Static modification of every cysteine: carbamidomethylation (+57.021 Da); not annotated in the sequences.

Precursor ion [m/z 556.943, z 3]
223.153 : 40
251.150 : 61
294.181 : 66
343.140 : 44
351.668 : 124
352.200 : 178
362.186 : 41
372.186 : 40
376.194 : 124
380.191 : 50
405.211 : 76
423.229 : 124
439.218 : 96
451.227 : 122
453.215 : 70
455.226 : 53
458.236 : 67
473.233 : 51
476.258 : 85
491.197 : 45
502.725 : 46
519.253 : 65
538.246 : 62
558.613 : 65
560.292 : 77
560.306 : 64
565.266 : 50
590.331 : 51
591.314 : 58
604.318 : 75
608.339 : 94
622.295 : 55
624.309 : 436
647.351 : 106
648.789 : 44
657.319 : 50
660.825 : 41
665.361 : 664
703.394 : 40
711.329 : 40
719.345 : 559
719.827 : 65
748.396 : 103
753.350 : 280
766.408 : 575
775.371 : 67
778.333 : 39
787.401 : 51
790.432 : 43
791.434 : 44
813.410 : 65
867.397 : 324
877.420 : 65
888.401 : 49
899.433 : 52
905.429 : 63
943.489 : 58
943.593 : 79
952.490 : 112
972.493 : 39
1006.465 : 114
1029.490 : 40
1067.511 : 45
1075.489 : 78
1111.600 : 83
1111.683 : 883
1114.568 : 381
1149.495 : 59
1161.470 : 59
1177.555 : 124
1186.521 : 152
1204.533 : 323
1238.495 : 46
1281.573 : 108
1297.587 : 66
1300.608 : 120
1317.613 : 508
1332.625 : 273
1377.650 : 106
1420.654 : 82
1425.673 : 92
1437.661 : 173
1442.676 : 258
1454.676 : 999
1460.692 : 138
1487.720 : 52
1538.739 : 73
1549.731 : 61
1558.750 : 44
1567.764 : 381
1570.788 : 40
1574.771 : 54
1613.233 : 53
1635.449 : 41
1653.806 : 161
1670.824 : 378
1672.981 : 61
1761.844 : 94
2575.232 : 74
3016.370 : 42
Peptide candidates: {"TLHIEAHNETFSNR": "high"}
Modifications: none
Elemental formula: C71H109N23O24
Backbone bonds with an ion: 10 of 13
Protein match: SEC14-like protein 1 (Sec14l1, A8Y5H7)
Protein's organism: Mus musculus
What each peak is: {"b3": 352.200, "y3": 376.194, "int. HIE": 380.191, "int. HIEA": 451.227, "y8++": 502.725, "y9++": 538.246, "b10-NH3++": 565.266, "y5": 624.309, "b6-H2O": 647.351, "b6": 665.361, "y6": 753.350, "y13-H2O++": 775.371, "y7": 867.397, "b8-NH3": 899.433, "y9": 1075.489, "y10-H2O": 1186.521, "y10": 1204.533, "y11": 1317.613, "y12-NH3": 1437.661, "y12": 1454.676, "y13-H2O": 1549.731, "y13": 1567.764}

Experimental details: The sample was prepared from Mus musculus. Conditions of this sample: treatment: proximity-dependent biotinylation of Lima1 interactors; extract: anti-biotin antibody enrichment of biotinylated peptides. Enzymatic digestion was performed using trypsin. Acquired on timsTOF Pro. These are deconvoluted peaks, so an ion of higher charge, the precursor included, can appear at its 1+ m/z.